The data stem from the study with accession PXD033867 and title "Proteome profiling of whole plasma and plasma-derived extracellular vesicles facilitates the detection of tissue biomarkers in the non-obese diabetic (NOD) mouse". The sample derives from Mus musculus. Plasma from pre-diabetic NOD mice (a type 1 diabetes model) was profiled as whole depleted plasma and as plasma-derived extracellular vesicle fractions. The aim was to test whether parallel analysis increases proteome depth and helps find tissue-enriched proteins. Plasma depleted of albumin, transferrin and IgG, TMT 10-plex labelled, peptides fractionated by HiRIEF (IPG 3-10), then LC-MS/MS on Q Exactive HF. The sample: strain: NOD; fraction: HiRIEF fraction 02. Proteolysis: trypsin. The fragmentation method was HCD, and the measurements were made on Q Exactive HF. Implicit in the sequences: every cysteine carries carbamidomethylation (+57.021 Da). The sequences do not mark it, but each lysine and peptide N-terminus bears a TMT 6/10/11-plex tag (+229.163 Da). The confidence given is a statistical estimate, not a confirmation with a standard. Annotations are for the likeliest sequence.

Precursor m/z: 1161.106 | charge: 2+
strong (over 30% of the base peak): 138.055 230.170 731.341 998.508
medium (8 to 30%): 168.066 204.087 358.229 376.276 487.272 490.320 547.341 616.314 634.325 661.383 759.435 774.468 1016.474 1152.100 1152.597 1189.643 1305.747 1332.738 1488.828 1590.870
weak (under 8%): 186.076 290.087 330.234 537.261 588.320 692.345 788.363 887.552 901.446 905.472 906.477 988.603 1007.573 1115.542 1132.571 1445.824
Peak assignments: {"y1": 376.276, "y2": 490.320, "y3": 547.341, "y4": 661.383, "y5": 774.468, "y6": 887.552, "y7": 988.603, "y9": 1305.747, "y12": 1590.870, "b1": 358.229, "b2": 487.272, "b3": 616.314, "b4": 731.341, "b5": 788.363, "b6": 901.446, "b7": 1016.474, "b8": 1115.542, "y8-NH3": 1189.643, "a1": 330.234, "a3": 588.320, "parent-H2O++": 1152.100, "parent-NH3++": 1152.597, "tag ion": 230.170}
Ranked matches:
- QEEDGIDVW[Dioxidation]TLLNGNK (prob. 90%)
PTMs: dioxidation on W9
Formula: C95[13C]8H163N23[15N]2O35
Matched intensity: 67%
Source protein: Selenoprotein P (Selenop, P70274)
Protein positions: 116-131